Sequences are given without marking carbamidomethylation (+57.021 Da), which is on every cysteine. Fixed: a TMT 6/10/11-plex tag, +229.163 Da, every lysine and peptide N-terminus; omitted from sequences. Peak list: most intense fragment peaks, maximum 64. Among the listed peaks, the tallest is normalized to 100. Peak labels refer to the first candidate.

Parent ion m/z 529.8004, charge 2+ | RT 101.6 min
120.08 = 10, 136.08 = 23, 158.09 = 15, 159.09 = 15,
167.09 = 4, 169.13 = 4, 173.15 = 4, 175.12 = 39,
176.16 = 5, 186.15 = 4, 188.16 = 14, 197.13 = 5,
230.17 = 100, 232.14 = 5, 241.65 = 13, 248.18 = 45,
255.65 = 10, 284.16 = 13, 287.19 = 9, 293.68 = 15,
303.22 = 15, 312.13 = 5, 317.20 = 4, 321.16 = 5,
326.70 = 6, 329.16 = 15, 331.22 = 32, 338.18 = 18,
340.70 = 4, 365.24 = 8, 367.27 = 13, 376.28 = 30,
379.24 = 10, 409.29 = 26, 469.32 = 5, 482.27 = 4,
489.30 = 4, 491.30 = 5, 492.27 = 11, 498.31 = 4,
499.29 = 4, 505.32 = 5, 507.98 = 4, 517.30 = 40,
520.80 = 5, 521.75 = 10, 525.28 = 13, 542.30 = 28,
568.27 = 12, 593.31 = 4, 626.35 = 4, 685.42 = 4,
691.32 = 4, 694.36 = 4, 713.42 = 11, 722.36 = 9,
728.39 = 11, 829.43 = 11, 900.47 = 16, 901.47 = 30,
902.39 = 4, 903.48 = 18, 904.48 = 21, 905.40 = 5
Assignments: 175.12 (y1) | 232.14 (y2) | 542.30 (y5) | 728.39 (y6) | 331.22 (b1) | 517.30 (b2) | 713.42 (b4) | 158.09 (y1-NH3) | 329.16 (y3-NH3) | 525.28 (y5-NH3) | 499.29 (b2-H2O) | 303.22 (a1) | 489.30 (a2) | 685.42 (a4) | 520.80 (p-H2O^2) | 159.09 (imm. W) | 230.17 (intact tag)
Peptide call: TWPVNGR
Est. probability: 0.95
Next best: none in contention
Mods: only the fixed ones; Elemental formula: C45[13C]4H76N13[15N]O12; Calculated mass: 1057.5872 Da; Matched intensity: 42%; Bonds covered: 5 of 6; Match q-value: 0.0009; Organism: Homo sapiens; Observed mass: 1057.586 Da; Residues whose order the peaks leave open: P3-V4

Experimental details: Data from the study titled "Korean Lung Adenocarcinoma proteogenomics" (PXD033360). organism=Homo sapiens. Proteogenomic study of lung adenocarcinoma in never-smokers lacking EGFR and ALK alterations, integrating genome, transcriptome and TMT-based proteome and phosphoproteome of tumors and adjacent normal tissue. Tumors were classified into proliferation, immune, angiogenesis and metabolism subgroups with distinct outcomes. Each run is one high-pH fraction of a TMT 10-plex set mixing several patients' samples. The sample: material: lung tissue; clinical group: never-smoker lung adenocarcinoma without EGFR or ALK alteration; extract: tryptic peptides, high-pH reversed-phase fraction, global proteome; fraction: 6. Protease for the digest: trypsin. The spectra come from Q Exactive, and fragmentation was by HCD.